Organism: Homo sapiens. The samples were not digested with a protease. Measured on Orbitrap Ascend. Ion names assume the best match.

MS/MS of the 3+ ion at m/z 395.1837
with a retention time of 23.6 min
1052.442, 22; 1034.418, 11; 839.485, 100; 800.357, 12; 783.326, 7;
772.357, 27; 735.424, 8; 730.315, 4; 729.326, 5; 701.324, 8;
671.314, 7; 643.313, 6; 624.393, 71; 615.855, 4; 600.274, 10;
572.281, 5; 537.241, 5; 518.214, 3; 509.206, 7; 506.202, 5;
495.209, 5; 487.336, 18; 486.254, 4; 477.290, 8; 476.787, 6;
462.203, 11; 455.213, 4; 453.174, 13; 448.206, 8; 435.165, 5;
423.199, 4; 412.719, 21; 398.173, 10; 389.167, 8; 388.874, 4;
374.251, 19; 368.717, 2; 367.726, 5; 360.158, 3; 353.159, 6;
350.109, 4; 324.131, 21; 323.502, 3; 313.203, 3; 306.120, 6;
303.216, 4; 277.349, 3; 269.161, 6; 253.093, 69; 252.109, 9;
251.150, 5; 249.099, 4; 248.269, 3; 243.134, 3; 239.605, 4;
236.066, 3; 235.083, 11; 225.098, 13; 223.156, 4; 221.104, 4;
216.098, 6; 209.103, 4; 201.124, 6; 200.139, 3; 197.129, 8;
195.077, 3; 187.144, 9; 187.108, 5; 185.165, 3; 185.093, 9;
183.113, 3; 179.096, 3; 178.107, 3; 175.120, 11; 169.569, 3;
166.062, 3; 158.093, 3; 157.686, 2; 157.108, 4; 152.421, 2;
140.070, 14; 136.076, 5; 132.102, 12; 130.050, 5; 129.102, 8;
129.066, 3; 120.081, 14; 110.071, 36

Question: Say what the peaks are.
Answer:
b2	253.093
Imm-H	110.071
b9	1052.442
b3	324.131
b4	453.174
a2	225.098
y1	132.102
b2-H2O	235.083
b8++	462.203
b7++	398.173
b7-H2O++	389.167
b3-H2O	306.120
b5-H2O	506.202
b4-H2O	435.165
y2-H2O	243.134
b9-NH3++	518.214

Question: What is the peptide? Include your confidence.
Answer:
#1 DHAEADRQEL: firm, 99%
Likely co-fragmented peptide: ETISQHIAKR (3+, m/z 394.89): y1 175.120, y2 303.216, y3 374.251, y4 487.336, y5 624.393, y7 839.485